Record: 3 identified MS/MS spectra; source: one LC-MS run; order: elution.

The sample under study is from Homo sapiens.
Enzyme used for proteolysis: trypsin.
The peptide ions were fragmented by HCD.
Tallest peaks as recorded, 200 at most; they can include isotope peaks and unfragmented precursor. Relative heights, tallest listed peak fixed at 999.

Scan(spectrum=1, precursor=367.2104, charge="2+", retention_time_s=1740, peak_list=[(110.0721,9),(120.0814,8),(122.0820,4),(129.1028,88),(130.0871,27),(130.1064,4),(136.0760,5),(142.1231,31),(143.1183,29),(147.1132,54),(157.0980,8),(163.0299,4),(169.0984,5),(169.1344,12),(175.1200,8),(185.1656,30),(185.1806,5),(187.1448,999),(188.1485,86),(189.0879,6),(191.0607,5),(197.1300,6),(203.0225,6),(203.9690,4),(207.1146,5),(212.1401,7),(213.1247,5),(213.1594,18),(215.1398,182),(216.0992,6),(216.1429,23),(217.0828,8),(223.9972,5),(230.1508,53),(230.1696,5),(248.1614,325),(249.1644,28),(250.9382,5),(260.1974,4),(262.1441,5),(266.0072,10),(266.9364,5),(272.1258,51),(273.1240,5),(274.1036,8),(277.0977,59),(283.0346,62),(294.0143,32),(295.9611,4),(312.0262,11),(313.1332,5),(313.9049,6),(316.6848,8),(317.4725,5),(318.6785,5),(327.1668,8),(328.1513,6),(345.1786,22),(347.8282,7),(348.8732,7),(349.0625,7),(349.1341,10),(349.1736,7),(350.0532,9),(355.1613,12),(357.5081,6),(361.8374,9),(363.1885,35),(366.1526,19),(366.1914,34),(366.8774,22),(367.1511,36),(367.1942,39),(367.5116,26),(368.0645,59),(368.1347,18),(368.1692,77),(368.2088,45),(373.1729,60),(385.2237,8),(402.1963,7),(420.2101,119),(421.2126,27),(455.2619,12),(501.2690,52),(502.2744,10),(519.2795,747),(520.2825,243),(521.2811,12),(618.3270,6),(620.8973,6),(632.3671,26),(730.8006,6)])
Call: TIVGDTK, probability 99%
Formula: C31H56N8O12
Calculated monoisotopic mass: 732.4018 Da
Matched intensity: 79%
Bond coverage: 6 of 6
Observed mass: 732.406 Da
Order not shown by the fragments: none
Assigned peaks: y1-H2O at 129.1028, y1-NH3 at 130.0871, y1-H2O iso1 at 130.1064, y1 at 147.1132, VG internal at 157.0980, IV-CO internal at 185.1656, a2 at 187.1448, a2 iso1 at 188.1485, DT-CO internal at 189.0879, b2-H2O at 197.1300, IV internal at 213.1594, b2 at 215.1398, b2 iso1 at 216.1429, DT internal at 217.0828, y2-H2O at 230.1508, y2 at 248.1614, y2 iso1 at 249.1644, VGD internal at 272.1258, GDT internal at 274.1036, y6++ at 316.6848, y3-H2O at 345.1786, y3 at 363.1885, VGDT internal at 373.1729, y4-H2O at 402.1963, y4 at 420.2101, y4 iso1 at 421.2126, y5-H2O at 501.2690, y5-H2O iso1 at 502.2744, y5 at 519.2795, y5 iso1 at 520.2825, y5 iso2 at 521.2811, y6 at 632.3671

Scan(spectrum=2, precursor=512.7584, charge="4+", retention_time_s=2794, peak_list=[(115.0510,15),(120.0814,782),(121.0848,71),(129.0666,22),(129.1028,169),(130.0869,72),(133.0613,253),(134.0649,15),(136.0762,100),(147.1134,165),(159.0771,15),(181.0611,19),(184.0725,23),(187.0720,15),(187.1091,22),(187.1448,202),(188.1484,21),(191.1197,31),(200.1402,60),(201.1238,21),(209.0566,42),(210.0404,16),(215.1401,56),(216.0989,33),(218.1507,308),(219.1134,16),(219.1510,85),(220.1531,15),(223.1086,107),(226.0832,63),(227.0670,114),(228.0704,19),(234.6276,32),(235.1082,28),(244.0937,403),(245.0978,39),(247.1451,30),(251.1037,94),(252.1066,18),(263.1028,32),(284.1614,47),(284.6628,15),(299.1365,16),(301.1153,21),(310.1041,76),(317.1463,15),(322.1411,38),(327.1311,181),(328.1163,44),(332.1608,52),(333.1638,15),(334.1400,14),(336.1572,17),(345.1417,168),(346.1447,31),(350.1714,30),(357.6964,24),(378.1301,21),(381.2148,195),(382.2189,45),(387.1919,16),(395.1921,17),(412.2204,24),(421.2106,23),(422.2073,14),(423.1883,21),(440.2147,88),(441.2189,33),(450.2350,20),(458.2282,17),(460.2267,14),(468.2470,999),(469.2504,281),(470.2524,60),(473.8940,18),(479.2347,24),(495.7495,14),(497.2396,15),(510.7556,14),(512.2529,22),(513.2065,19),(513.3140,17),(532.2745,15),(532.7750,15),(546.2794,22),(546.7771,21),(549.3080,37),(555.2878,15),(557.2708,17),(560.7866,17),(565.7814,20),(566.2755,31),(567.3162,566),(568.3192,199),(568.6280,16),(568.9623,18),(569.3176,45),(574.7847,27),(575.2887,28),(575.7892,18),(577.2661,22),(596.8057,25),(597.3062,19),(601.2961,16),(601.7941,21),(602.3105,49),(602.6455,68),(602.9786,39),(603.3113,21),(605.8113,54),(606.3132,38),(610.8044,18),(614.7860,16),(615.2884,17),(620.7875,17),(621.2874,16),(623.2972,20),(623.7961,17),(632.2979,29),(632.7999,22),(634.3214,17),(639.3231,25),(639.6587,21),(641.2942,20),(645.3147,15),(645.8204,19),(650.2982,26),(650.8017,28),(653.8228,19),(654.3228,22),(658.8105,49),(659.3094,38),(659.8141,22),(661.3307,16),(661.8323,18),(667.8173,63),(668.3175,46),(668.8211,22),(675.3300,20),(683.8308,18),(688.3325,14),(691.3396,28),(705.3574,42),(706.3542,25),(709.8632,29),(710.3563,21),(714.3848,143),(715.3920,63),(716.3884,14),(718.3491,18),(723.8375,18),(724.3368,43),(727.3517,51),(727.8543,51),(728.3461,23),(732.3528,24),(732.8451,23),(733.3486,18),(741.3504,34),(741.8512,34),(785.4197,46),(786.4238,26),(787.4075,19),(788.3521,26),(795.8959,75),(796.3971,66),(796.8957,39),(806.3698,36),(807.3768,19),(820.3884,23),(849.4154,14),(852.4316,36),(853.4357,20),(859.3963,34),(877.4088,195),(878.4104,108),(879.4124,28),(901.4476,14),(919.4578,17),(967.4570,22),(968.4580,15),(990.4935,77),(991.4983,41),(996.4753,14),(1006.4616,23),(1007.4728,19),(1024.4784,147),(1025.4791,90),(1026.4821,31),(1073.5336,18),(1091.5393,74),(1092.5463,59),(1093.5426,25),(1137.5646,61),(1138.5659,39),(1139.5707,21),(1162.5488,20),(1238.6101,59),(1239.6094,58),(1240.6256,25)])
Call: DQTLGDKKDFDAFVSYAK, probability 99%
Formula: C92H138N22O31
Calculated monoisotopic mass: 2046.9898 Da
Matched intensity: 71%
Bond coverage: 13 of 17
Observed mass: 2047.004 Da
Order not shown by the fragments: D1-Q2, G5-K7, D9-F10
Assigned peaks: imm(F) at 120.0814, imm(F) iso1 at 121.0848, y1-H2O at 129.1028, y1-NH3 at 130.0869, imm(Y) at 136.0762, y1 at 147.1134, DA-CO internal at 159.0771, DA internal at 187.0720, VS internal at 187.1091, TL-CO internal at 187.1448, TL-CO internal iso1 at 188.1484, AF-CO internal at 191.1197, y2-H2O at 200.1402, y2-NH3 at 201.1238, TL internal at 215.1401, a2 at 216.0989, y2 at 218.1507, AF internal at 219.1134, FV-CO internal at 219.1510, FV-CO internal iso1 at 220.1531, SY-CO internal at 223.1086, b2-H2O at 226.0832, b2-NH3 at 227.0670, b2-NH3 iso1 at 228.0704, y4++ at 234.6276, YA internal at 235.1082, b2 at 244.0937, b2 iso1 at 245.0978, FV internal at 247.1451, SY internal at 251.1037, SY internal iso1 at 252.1066, DF internal at 263.1028, y5++ at 284.1614, y5++ iso1 at 284.6628, a3 at 317.1463, SYA internal at 322.1411, b3-H2O at 327.1311, b3-NH3 at 328.1163, VSY-H2O internal at 332.1608, VSY-H2O internal iso1 at 333.1638, FDA internal at 334.1400, b3 at 345.1417, b3 iso1 at 346.1447, VSY internal at 350.1714, y6++ at 357.6964, DFD internal at 378.1301, y3 at 381.2148, y3 iso1 at 382.2189, TLGD internal at 387.1919, VSYA internal at 421.2106, b4-H2O at 440.2147, b4-H2O iso1 at 441.2189, y4-H2O at 450.2350, b4 at 458.2282, y4 at 468.2470, y4 iso1 at 469.2504, y4 iso2 at 470.2524, b5-H2O at 497.2396, y5-H2O at 549.3080, b10-H2O++ at 565.7814, b10-NH3++ at 566.2755, y5 at 567.3162, y5 iso1 at 568.3192, y15+++ at 568.6280, y15+++ iso1 at 568.9623, y5 iso2 at 569.3176, b10++ at 574.7847, b10++ iso1 at 575.2887, b10++ iso2 at 575.7892, y16+++ at 602.3105, y16+++ iso1 at 602.6455, y16+++ iso2 at 602.9786, y16+++ iso3 at 603.3113, b11-H2O++ at 623.2972, b11-H2O++ iso1 at 623.7961, b11++ at 632.2979, b11++ iso1 at 632.7999, y11++ at 645.8204, b12-H2O++ at 658.8105, b12-H2O++ iso1 at 659.3094, b12-H2O++ iso2 at 659.8141, b12++ at 667.8173, b12++ iso1 at 668.3175, b12++ iso2 at 668.8211, y6 at 714.3848, y6 iso1 at 715.3920, b13-H2O++ at 732.3528, b13-NH3++ at 732.8451, b13-NH3++ iso1 at 733.3486, b13++ at 741.3504, b13++ iso1 at 741.8512, y7 at 785.4197, y7 iso1 at 786.4238, y14++ at 795.8959, y14++ iso1 at 796.3971, y14++ iso2 at 796.8957, y15++ at 852.4316, y10 at 1162.5488

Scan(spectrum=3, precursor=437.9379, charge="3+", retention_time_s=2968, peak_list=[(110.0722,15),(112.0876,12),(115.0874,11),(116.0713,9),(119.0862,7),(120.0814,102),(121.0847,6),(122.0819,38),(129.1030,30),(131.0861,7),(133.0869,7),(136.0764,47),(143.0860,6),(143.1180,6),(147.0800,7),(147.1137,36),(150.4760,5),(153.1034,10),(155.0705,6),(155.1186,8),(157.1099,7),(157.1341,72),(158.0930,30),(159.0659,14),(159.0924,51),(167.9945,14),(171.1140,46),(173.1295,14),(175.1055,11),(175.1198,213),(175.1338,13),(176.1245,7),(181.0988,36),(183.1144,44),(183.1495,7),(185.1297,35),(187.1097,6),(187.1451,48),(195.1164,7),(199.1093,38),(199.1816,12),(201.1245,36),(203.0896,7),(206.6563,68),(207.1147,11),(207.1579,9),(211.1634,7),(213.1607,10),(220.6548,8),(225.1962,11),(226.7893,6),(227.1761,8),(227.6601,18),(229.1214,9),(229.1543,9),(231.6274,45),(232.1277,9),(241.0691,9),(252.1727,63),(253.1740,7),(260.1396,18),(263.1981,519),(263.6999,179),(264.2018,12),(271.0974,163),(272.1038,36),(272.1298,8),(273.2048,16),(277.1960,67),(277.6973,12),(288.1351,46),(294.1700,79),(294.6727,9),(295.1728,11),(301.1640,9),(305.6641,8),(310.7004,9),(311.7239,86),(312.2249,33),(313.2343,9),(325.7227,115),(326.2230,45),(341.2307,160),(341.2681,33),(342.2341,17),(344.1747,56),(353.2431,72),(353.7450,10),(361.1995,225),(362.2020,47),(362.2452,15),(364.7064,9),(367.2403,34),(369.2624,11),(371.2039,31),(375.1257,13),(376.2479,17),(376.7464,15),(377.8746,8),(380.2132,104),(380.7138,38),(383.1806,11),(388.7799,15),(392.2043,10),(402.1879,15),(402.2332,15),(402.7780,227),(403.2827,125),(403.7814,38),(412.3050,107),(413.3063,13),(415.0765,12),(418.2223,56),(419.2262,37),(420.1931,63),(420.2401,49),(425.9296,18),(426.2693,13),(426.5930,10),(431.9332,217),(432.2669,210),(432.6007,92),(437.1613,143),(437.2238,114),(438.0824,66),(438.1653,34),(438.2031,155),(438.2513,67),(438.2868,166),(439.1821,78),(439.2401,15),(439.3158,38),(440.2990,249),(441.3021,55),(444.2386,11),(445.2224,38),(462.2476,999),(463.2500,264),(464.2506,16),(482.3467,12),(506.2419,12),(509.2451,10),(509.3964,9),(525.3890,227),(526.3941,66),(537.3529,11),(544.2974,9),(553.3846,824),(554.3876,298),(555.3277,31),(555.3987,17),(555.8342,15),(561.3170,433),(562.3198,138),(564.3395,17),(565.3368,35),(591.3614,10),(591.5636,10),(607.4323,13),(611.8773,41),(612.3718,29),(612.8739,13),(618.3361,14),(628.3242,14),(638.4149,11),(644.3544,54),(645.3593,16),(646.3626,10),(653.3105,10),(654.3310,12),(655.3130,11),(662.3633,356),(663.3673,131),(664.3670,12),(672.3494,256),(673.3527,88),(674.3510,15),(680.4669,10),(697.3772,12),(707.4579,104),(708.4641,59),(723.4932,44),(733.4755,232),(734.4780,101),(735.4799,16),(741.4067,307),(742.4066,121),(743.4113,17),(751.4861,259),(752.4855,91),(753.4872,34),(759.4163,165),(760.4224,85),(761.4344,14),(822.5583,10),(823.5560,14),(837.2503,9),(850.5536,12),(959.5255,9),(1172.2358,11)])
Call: ALRVLPTVTWR, probability 99%
Formula: C61H102N18O14
Calculated monoisotopic mass: 1310.7823 Da
Matched intensity: 64%
Bond coverage: 9 of 10
Observed mass: 1310.792 Da
Order not shown by the fragments: A1-L2
Assigned peaks: imm(R-NH3) at 112.0876, y1-H2O at 157.1099, a2 at 157.1341, y1-NH3 at 158.0930, imm(W) at 159.0924, PT-CO internal at 171.1140, TV-CO internal at 173.1295, y1 at 175.1198, y1 iso1 at 176.1245, PT-H2O internal at 181.0988, TV-H2O internal at 183.1144, b2 at 185.1297, PT internal at 199.1093, TV internal at 201.1245, VL internal at 213.1607, b4++ at 220.6548, y3++ at 231.6274, y3++ iso1 at 232.1277, TW-CO internal at 260.1396, b5++ at 277.1960, b5++ iso1 at 277.6973, TW internal at 288.1351, a3 at 313.2343, b6++ at 325.7227, b6++ iso1 at 326.2230, b3 at 341.2307, b3 iso1 at 342.2341, y2-NH3 at 344.1747, y2 at 361.1995, y2 iso1 at 362.2020, b7-H2O++ at 367.2403, LRV internal at 369.2624, y6-H2O++ at 371.2039, b7++ at 376.2479, b7++ iso1 at 376.7464, y6++ at 380.2132, y6++ iso1 at 380.7138, a4 at 412.3050, a4 iso1 at 413.3063, parent-H2O+++ at 431.9332, parent-H2O+++ iso1 at 432.2669, parent-H2O+++ iso2 at 432.6007, b4 at 440.2990, b4 iso1 at 441.3021, y3-H2O at 444.2386, y3-NH3 at 445.2224, y3 at 462.2476, y3 iso1 at 463.2500, y3 iso2 at 464.2506, LRVL internal at 482.3467, a5 at 525.3890, a5 iso1 at 526.3941, b5 at 553.3846, b5 iso1 at 554.3876, y4 at 561.3170, y4 iso1 at 562.3198, y9++ at 564.3395, y10-H2O++ at 611.8773, y5-H2O at 644.3544, y5-H2O iso1 at 645.3593, y5-H2O iso2 at 646.3626, y5 at 662.3633, y5 iso1 at 663.3673, y5 iso2 at 664.3670, a7 at 723.4932, b7-H2O at 733.4755, b7-H2O iso1 at 734.4780, b7-H2O iso2 at 735.4799, y6-H2O at 741.4067, y6-H2O iso1 at 742.4066, y6-H2O iso2 at 743.4113, b7 at 751.4861, b7 iso1 at 752.4855, b7 iso2 at 753.4872, y6 at 759.4163, y6 iso1 at 760.4224, a8 at 822.5583, b8 at 850.5536